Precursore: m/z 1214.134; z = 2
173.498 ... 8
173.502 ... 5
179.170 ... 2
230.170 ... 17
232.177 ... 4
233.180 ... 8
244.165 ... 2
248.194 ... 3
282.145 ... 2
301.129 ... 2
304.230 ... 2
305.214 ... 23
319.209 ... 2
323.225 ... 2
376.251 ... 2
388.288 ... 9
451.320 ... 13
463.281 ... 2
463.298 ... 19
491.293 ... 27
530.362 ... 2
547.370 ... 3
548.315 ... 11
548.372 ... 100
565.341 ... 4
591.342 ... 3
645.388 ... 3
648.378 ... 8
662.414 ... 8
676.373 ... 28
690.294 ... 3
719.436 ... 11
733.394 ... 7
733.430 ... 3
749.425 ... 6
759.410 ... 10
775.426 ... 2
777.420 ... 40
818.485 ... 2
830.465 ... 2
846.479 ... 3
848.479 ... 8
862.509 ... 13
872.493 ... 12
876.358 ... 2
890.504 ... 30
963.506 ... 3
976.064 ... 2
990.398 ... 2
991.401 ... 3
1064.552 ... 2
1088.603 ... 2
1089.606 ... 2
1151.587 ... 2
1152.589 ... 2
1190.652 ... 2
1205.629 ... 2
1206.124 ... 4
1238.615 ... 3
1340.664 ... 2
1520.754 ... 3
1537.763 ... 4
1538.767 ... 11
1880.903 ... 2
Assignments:
y2	548.372
b4	777.420
b5	890.504
b3	676.373
b1	491.293
intact tag	305.214
a1	463.298
a5	862.509
y1	451.320
b5-H2O	872.493
b2	548.315
y4	719.436
b4-H2O	759.410
y5	848.479
a3	648.378
y3	662.414
a4	749.425
y12	1537.763
p-NH3++ isotope	1206.124
y6	963.506
y9	1238.615
y3-NH3	645.388
p-NH3++	1205.629
y8 isotope	1152.589
b7 isotope	1089.606
y2-H2O	530.362
y5-H2O	830.465
y8	1151.587
b7	1088.603
y7	1064.552
Proposed sequence: (+304.21)-WGQTLPTTSSTDEGNPK(+304.21), 99%
Modified residues: a TMTpro tag on the N-terminus and a TMTpro tag on K17
Chemical formula: C93[13C]14H169N23[15N]4O36
Monoisotopic mass: 2426.2575 Da
Matched intensity: 76%
Bond coverage: 15 of 16
Stretches of unproven order: P6-T7

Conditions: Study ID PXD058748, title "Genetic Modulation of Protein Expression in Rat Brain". Source organism: Rattus norvegicus. Experimental condition: material: whole brain. Protease for the digest: trypsin. MS/MS on Orbitrap Fusion, fragmentation by HCD.